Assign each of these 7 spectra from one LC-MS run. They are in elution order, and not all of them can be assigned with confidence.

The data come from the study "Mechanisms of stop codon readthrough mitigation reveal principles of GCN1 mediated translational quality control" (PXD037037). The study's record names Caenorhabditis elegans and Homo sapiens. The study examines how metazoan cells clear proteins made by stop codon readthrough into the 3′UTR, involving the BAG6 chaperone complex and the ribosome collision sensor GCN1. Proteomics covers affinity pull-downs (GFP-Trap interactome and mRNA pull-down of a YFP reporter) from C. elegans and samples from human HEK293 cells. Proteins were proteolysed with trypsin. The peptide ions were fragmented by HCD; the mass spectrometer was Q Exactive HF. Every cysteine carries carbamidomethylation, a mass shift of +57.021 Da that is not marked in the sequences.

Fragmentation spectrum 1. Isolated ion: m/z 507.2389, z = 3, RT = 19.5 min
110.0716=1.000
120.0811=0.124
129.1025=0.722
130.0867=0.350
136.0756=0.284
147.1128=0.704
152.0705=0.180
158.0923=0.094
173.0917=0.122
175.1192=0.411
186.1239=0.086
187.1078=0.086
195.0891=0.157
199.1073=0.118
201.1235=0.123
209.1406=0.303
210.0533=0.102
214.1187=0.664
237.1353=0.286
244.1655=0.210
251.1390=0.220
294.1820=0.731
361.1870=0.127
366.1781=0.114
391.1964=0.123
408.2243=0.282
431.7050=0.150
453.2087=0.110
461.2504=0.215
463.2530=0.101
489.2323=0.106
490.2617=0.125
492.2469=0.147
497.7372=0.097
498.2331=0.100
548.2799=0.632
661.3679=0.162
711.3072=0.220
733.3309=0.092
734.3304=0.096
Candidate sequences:
  HVESSGNM[+15.9949]LSNTAR with an M+1 precursor [99%]
Fragment assignments:
110.0716,H immonium
158.0923,y1-NH3
175.1192,y1
209.1406,a2
237.1353,b2
366.1781,b3
453.2087,b4
461.2504,y4
548.2799,y5
661.3679,y6
711.3072,b7

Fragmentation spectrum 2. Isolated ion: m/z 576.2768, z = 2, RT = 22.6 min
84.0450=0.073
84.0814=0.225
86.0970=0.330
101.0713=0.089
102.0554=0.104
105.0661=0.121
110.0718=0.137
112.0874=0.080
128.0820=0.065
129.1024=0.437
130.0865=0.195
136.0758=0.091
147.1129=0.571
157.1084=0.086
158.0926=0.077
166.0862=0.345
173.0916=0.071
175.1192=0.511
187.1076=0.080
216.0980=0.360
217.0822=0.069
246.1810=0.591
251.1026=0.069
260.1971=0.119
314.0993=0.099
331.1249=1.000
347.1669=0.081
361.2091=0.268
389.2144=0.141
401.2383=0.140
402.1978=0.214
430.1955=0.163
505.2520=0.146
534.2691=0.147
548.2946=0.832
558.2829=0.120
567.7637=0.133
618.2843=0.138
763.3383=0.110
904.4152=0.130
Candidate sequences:
  RYVN[+0.9840]NDVDR [50%]
Fragment assignments:
112.0874,R-NH3 immonium
136.0758,Y immonium
157.1084,y1-H2O
158.0926,y1-NH3
175.1192,y1
389.2144,y3
534.2691,b4
567.7637,p-NH3^2
618.2843,y5
763.3383,b6

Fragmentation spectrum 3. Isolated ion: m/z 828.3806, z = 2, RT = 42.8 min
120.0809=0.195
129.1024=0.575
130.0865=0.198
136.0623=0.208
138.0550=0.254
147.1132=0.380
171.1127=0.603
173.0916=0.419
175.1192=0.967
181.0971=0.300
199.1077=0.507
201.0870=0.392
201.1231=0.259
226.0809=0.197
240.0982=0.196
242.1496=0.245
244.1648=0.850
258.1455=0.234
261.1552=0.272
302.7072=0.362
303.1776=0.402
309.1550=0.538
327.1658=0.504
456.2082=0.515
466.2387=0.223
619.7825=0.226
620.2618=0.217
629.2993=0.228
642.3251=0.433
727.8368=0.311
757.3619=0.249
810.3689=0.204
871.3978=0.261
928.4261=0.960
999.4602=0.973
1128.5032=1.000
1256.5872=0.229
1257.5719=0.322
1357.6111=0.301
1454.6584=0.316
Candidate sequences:
  AEPTQEAGNQYYQR with an M+1 precursor [99%]
Fragment assignments:
171.1127,internal PT-CO
173.0916,a2
175.1192,y1
181.0971,internal PT-H2O
199.1077,internal PT
201.0870,b2
303.1776,y2
309.1550,internal PTQ-H2O
327.1658,internal PTQ
456.2082,y7-NH3^2
466.2387,y3
619.7825,y10-H2O^2
629.2993,y4
727.8368,y12^2
757.3619,y5
871.3978,y6
928.4261,y7
999.4602,y8
1128.5032,y9
1357.6111,y11
1454.6584,y12

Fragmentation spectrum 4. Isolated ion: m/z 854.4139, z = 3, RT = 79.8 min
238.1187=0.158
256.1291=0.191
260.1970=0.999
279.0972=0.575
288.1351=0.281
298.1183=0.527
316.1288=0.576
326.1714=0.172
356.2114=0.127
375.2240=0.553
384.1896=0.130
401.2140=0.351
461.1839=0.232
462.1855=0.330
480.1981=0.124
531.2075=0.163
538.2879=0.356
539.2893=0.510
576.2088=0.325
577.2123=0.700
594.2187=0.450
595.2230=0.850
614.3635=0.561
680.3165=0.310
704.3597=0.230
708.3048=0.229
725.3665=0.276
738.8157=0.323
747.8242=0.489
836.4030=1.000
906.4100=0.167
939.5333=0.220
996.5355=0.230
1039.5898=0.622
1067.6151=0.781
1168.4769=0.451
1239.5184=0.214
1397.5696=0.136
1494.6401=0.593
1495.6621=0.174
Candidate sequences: unidentified

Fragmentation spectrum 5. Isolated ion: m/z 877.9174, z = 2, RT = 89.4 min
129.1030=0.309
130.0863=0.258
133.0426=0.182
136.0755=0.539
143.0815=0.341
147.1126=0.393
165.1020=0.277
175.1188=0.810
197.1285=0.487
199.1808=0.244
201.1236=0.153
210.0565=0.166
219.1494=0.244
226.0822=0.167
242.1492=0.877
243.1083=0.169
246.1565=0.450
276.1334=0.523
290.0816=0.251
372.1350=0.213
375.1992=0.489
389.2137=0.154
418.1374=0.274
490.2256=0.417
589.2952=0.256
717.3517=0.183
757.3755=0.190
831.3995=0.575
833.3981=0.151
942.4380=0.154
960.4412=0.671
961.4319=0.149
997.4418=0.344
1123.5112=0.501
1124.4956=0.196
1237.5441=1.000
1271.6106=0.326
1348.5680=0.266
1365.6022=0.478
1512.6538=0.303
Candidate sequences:
  AAVFQNYENQVDEAR with an M+1 precursor [99%]
Fragment assignments:
136.0755,Y immonium
143.0815,b2
175.1188,y1
242.1492,b3
243.1083,internal QN
246.1565,y2
276.1334,internal FQ
375.1992,y3
389.2137,b4
490.2256,y4
589.2952,y5
717.3517,y6
831.3995,y7
942.4380,y8-H2O
960.4412,y8
1123.5112,y9
1237.5441,y10
1348.5680,y11-NH3
1365.6022,y11
1512.6538,y12

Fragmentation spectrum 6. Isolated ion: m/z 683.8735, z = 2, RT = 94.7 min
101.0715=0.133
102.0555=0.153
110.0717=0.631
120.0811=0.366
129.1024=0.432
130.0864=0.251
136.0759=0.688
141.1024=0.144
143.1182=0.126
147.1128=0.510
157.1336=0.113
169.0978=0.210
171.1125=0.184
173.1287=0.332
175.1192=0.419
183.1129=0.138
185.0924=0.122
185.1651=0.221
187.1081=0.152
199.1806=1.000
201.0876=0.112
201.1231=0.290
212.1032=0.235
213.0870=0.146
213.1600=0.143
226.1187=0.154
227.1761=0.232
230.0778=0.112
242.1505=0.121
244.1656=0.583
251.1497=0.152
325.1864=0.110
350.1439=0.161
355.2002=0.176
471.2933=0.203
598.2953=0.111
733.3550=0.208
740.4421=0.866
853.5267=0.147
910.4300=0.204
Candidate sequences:
  YPDHLPLLQNR with an M+1 precursor [40%]
Fragment assignments:
101.0715,Q immonium
110.0717,H immonium
136.0759,Y immonium
175.1192,y1
350.1439,internal PDH
740.4421,y6
853.5267,y7

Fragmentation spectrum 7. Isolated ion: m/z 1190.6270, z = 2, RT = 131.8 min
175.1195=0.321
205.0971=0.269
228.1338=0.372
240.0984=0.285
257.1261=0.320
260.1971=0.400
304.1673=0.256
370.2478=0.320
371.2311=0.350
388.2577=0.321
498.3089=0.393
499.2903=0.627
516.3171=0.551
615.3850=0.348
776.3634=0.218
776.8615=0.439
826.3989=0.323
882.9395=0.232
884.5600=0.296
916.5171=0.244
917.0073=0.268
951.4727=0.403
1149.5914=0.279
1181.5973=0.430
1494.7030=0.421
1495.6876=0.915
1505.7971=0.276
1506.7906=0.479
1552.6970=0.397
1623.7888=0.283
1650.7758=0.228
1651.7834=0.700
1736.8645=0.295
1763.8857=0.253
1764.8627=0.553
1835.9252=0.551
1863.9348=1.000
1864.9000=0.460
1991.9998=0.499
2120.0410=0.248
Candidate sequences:
  GFVQDTFRPTETDGVLVQQLK with an M+2 precursor [95%]
  GFVQ[+0.9840]DTFRPTETDGVLVQQLK with an M+1 precursor [5%]
Fragment assignments (top candidate):
205.0971,b2
260.1971,y2
304.1673,b3
370.2478,y3-H2O
371.2311,y3-NH3
388.2577,y3
498.3089,y4-H2O
499.2903,y4-NH3
516.3171,y4
615.3850,y5
776.3634,b14^2
776.8615,b14^2 M+1
884.5600,y8
916.5171,y16^2
951.4727,b8
1149.5914,b10
1494.7030,b13
1650.7758,b15
1651.7834,b15 M+1
1763.8857,b16